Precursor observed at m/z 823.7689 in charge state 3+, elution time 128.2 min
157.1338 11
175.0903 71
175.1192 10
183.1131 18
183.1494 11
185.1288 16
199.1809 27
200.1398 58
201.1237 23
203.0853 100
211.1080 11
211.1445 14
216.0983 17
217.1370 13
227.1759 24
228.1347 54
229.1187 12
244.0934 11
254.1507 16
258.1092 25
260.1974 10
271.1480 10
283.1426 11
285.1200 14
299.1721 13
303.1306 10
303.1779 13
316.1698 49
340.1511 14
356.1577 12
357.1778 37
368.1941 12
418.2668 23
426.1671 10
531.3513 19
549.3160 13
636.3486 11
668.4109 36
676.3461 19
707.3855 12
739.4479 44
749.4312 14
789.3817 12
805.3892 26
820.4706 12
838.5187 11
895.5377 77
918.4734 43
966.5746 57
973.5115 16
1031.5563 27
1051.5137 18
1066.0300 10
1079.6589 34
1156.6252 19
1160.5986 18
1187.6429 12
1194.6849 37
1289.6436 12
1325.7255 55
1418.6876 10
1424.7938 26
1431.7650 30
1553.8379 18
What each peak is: 260.1974 y2 | 418.2668 y4 | 531.3513 y5 | 668.4109 y6 | 739.4479 y7 | 838.5187 y8 | 895.5377 y9 | 966.5746 y10 | 1079.6589 y11 | 1194.6849 y12 | 1325.7255 y13 | 1424.7938 y14 | 1553.8379 y15 | 203.0853 b2 | 316.1698 b3 | 201.1237 y4-NH3^2 | 175.0903 a2 | 157.1338 internal LA-CO | 185.1288 internal LA | 200.1398 internal VQ-CO | 211.1080 internal EV-H2O | 216.0983 internal TN | 228.1347 internal VQ | 229.1187 internal EV | 258.1092 internal QE | 285.1200 internal TNS-H2O | 299.1721 internal AGVA | 303.1306 internal TNS | 357.1778 internal VQE
Best hit: AMLATNSVQEVMDLAGVAHLSALK [confident, 99%]
Modifications: none
Elemental formula: C106H181N29O34S2
Calculated monoisotopic mass: 2468.2767 Da
Mass error: +3.3 ppm
Share of listed intensity explained: 63%
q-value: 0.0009
Neutral mass: 2468.285 Da
Termini: one end was not made by the enzyme
Order not fixed by the main ion series: A1-M2, A4-Q9, S21-A22, L23-K24

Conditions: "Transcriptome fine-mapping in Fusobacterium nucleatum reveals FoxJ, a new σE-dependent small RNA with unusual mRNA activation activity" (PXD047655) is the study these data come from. This sample is of Fusobacterium nucleatum subsp. nucleatum ATCC 23726 origin. Proteolysis was carried out with trypsin. Instrument: Orbitrap Fusion, HCD.